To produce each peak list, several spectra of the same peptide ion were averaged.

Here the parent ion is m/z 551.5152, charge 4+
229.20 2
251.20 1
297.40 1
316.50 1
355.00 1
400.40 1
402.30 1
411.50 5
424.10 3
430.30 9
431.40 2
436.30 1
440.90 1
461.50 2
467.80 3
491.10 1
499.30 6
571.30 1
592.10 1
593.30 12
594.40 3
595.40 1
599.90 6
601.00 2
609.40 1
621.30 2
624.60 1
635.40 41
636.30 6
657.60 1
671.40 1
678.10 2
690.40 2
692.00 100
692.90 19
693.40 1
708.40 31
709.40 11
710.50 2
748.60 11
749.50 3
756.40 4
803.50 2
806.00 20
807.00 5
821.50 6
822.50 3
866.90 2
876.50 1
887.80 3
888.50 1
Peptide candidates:
* M[Oxidation]YQHHNWQGALLDYPVSK - near certain
Calculated monoisotopic mass: 2202.0317 Da; Intensity explained: 73%; Bond coverage: 6 of 17; From protein: Oxaloacetate tautomerase YcgM (ycgM, P76004); Position in protein: 1-18; Organism: Escherichia coli
Ions assigned: 430.30 (y4+) | 431.40 (y4+ 13C) | 467.80 (y8++) | 593.30 (y5+) | 594.40 (y5+ 13C) | 599.90 (b9++) | 635.40 (b10++) | 692.00 (b11++) | 708.40 (y6+) | 709.40 (y6+ 13C) | 748.60 (b12++) | 806.00 (b13++) | 821.50 (y7+) | 822.50 (y7+ 13C)

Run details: Sample organism: Escherichia coli. Fragmentation used: CID. Expect fragment mass errors of up to 0.5 m/z.